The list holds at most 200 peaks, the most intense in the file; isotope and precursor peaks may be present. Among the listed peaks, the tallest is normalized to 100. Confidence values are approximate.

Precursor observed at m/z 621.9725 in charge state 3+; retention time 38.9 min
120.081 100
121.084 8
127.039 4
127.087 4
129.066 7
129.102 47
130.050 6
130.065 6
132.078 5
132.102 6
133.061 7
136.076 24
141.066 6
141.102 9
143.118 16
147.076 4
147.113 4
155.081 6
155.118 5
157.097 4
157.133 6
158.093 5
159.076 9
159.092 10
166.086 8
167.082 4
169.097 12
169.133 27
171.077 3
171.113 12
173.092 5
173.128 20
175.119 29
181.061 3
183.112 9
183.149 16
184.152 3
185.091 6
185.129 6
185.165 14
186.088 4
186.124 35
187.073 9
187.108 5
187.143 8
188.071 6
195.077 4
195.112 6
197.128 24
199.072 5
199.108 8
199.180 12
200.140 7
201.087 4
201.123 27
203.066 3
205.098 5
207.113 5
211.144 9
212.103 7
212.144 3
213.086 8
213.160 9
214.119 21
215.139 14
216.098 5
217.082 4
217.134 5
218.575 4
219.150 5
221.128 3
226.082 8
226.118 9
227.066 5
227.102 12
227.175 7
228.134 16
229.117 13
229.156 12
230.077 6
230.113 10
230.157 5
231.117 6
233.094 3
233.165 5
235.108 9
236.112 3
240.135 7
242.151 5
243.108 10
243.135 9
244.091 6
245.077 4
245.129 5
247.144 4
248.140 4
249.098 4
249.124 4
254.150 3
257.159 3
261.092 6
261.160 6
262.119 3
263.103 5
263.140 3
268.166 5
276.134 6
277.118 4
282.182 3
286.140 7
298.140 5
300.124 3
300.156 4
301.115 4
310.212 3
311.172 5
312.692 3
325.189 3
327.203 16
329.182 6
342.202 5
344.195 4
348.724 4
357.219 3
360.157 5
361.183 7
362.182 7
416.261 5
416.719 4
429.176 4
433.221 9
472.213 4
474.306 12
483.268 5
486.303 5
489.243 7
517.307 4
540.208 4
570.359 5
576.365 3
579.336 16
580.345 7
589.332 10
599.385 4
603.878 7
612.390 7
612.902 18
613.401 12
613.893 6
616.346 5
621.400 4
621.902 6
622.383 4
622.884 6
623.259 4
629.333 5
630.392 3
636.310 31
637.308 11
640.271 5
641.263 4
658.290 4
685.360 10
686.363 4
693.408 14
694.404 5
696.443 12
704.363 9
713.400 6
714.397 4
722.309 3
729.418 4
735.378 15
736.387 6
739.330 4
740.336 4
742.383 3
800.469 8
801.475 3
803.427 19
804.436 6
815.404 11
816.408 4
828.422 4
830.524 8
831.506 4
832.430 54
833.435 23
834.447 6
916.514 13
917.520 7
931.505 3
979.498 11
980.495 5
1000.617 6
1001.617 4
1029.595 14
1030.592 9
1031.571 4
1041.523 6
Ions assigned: 175.12 [y1+]; 361.18 [y3+]; 489.24 [y4+]; 636.31 [y5+]; 735.38 [y6+]; 832.43 [y7+]; 416.72 [y7++]; 979.50 [y8+]; 187.07 [b2+]; 301.12 [b3+]; 429.18 [b4+]; 158.09 [y1-NH3+]; 472.21 [y4-NH3+]; 815.40 [y7-NH3+]; 540.21 [b5-NH3+]; 640.27 [b6-H2O+]; 739.33 [b7-H2O+]; 159.08 [a2+]; 311.17 [int(QTV-H2O)]; 329.18 [int(QTV)]; 344.20 [int(FPV)]; 120.08 [immonium F]; 121.08 [immonium F isotope]; 637.31 [y5+ isotope]; 736.39 [y6+ isotope]; 816.41 [y7-NH3+ isotope]; 833.44 [y7+ isotope]; 980.50 [y8+ isotope]
Proposed peptide: ADNQQTVQFPVFQGER
Match confidence: firm
PTMs: none; Chemical formula: C81H122N24O27; Calculated mass: 1862.8911 Da; Error: +2.4 ppm; Intensity explained: 23%; Cleavages seen: 10 of 15; Precursor neutral mass: 1862.896 Da; Specificity: one end was not made by the enzyme; Residues the ladder does not order: A1-D2, Q5-Q8, G14-E15

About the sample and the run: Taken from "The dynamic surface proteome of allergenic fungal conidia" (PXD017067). Recorded for this sample: organism: Alternaria alternata; material: resting conidia. Peptides were generated by digestion with trypsin. Instrument for these spectra: Q Exactive.